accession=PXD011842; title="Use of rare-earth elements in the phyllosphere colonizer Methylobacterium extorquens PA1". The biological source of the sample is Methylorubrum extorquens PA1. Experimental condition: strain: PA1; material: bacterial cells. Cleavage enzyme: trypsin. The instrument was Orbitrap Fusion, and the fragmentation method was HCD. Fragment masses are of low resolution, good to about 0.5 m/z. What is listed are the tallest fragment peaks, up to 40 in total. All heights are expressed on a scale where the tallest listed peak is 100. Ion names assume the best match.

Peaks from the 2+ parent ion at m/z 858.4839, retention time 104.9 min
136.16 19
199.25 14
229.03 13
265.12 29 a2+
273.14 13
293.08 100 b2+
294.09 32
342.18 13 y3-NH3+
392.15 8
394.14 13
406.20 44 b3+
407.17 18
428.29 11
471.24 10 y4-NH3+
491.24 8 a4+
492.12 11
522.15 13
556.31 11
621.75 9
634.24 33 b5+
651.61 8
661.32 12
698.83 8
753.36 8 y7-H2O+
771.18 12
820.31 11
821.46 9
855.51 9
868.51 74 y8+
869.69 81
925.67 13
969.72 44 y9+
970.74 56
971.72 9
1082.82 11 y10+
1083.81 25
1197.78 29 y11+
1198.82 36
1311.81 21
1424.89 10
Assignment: YEIIDITPALVEALR, probability 99%
Molecular formula: C79H130N18O24 | Theoretical neutral mass: 1714.9505 Da | Measured neutral mass: 1714.953 Da